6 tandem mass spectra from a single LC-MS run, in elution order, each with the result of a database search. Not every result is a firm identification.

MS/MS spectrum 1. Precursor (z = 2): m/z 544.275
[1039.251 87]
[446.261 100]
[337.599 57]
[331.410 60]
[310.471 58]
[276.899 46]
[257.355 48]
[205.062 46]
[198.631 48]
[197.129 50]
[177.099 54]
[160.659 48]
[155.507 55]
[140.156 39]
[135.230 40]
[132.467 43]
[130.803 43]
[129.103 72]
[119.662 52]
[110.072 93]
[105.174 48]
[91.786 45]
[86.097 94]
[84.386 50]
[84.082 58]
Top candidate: none found
Observed mass: 1086.535 Da

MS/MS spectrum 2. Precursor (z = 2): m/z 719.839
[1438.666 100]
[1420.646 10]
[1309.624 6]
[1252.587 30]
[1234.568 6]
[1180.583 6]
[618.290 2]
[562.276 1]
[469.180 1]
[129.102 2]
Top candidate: none found
Observed mass: 1437.663 Da

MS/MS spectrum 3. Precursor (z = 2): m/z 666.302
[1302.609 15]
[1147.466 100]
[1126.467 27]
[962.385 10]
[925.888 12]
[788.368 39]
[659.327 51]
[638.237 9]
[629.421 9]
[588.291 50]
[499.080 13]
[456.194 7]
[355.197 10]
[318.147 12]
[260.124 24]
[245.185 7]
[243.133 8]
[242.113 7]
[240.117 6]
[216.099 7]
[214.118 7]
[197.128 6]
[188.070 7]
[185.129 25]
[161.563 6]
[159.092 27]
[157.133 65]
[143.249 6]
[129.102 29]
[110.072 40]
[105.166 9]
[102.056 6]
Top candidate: ALDDEEAGGRPAM 90%
Chemical formula: C53H86N16O22S
Taxon: Homo sapiens
Observed mass: 1330.589 Da
Residues the ladder does not order: A1-L2, D3-E5, G8-R10, P11-M13
Peak labels: 318.147 is y3 +PAM, 588.291 is y6 +GGR, 659.327 is y7 +A, 788.368 is y8 +E, 1147.466 is y11 +DDE, 185.129 is b2 +AL, 157.133 is a2, 102.056 is Imm-E

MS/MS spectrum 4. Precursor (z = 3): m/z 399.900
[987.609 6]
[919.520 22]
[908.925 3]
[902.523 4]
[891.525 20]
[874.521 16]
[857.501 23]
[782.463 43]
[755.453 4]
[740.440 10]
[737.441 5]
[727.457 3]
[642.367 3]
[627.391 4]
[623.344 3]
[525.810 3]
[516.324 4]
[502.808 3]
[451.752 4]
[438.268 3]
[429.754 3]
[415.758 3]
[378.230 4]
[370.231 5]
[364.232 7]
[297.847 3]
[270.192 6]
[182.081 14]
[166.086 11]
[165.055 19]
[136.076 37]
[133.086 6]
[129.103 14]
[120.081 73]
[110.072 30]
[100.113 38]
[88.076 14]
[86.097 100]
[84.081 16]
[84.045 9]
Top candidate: RIINERHLF 50%
Observed mass: 1196.678 Da
Peak labels: 166.086 is y1 +F, 270.192 is b2 +RI, 782.463 is b6, 919.520 is b7 +H, 451.752 is b7-17(2+), 891.525 is a7, 84.045 is Imm-E-18, 86.097 is Imm-L/I, 110.072 is Imm-H, 120.081 is Imm-F

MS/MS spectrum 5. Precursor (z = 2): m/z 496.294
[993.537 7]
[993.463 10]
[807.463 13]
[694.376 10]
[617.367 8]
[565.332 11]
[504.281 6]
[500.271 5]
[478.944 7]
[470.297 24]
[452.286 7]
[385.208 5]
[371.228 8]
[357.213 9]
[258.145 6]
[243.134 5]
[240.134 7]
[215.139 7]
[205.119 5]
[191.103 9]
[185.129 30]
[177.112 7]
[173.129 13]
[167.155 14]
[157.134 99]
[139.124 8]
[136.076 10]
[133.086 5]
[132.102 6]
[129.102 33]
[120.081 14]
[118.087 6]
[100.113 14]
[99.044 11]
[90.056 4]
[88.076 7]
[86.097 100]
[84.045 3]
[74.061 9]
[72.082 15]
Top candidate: AILEKVFTA 90%
Chemical formula: C47H78N10O13
Taxon: Homo sapiens
Observed mass: 990.573 Da
Residues the ladder does not order: A1-I2, K5-F7
Peak labels: 90.056 is y1 +A, 191.103 is y2 +T, 565.332 is y5 +KVF, 694.376 is y6 +E, 807.463 is y7 +L, 185.129 is b2 +AI, 157.134 is a2, 215.139 is LE-28 internal, 240.134 is EK-18 internal, 243.134 is LE internal, 258.145 is EK internal, 357.213 is EKV internal, 371.228 is LEK internal, 470.297 is LEKV internal, 504.281 is EKVF internal, 72.082 is Imm-V, 74.061 is Imm-T, 84.045 is Imm-E-18, 86.097 is Imm-L/I, 120.081 is Imm-F

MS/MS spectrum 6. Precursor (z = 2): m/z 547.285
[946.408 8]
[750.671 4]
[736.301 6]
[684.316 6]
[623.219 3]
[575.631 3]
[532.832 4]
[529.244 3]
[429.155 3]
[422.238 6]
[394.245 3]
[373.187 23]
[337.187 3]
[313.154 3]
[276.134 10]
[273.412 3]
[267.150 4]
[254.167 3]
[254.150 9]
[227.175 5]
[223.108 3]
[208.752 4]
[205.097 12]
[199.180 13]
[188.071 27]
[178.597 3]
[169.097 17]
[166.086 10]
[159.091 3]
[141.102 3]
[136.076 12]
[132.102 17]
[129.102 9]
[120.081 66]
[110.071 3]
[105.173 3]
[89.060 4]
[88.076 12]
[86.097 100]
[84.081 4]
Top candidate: no peptide assigned
Observed mass: 1092.555 Da

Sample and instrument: This one is from Homo sapiens. Tumor homogenized in CHAPS lysis buffer; MHC class I peptides immunoprecipitated with W6/32 antibody beads, dried; nano-LC C18 56-min gradient on Q Exactive HF, data-dependent top-20 MS/MS. The peptides were analyzed without enzymatic digestion. Tandem mass spectra were obtained on Q Exactive HF.